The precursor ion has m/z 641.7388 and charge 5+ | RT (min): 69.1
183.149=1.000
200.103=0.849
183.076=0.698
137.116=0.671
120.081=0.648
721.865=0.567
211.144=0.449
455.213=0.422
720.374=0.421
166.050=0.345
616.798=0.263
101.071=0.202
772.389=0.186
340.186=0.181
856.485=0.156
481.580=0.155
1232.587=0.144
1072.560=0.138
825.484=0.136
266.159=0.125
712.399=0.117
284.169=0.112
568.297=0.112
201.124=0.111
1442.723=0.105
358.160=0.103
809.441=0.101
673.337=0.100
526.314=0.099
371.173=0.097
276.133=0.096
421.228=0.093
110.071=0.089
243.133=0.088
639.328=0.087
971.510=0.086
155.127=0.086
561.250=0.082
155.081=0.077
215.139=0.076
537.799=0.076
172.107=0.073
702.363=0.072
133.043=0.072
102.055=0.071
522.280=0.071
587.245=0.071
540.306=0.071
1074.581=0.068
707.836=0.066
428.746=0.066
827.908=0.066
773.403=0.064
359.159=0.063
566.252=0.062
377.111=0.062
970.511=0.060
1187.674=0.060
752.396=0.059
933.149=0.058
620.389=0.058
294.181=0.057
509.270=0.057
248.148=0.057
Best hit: AQPLEDLAGLK[+8.0142]ELFQTPIC[+57.0215]TDK[+8.0142]PTTHEK[+8.0142]
Estimated probability: 0.90
Mods: a heavy SILAC label on K11, carbamidomethylation on C19, a heavy SILAC label on K22 and a heavy SILAC label on K28 | Molecular formula: C122[13C]18H226N30[15N]6O46S | Theoretical neutral mass: 3203.6599 Da | Bond coverage: 13 of 27 | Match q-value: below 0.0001 | Order taken from the database: A1-Q2, P3-Q15, P23-T24
Fragment ions:
- Q immonium, 101.071
- E immonium, 102.055
- H immonium, 110.071
- F immonium, 120.081
- C(cam) immonium, 133.043
- y1-18, 137.116
- y1, 155.127
- a2, 172.107
- b2-17, 183.076
- internal-PL-28, 183.149
- b2, 200.103
- internal-PL, 211.144
- internal-LE-28, 215.139
- internal-LE, 243.133
- y2-18, 266.159
- internal-FQ, 276.133
- y2, 284.169
- internal-PLE, 340.186
- internal-LED, 358.160
- internal-PIC[+57.0215], 371.173
- internal-C[+57.0215]TD, 377.111
- y3, 421.228
- y7(2+), 428.746
- internal-PLED, 455.213
- y12(3+), 481.580
- y4, 522.280
- internal-K[+8.0142]ELF, 526.314
- internal-PTTHE, 566.252
- internal-PLEDL, 568.297
- internal-PIC[+57.0215]TD, 587.245
- y10(2+), 616.798
- y11(2+), 673.337
- y6-18, 702.363
- y6, 720.374
- y12(2+), 721.865
- y13(2+), 772.389
- y14-17(2+), 827.908
- y7, 856.485
- y8, 971.510
- y9, 1072.560
- y10, 1232.587
- y12, 1442.723

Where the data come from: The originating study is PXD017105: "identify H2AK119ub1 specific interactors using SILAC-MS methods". The sample was obtained from Homo sapiens. Sample conditions: strain: HEK293T; material: nuclear extract pull-down; extract: mononucleosome pull-down, in-gel digest; bait: H2AK119ub1 mononucleosome and unmodified H2A mononucleosome mixed. Digest: trypsin. Instrument: Q Exactive (fragmentation by HCD).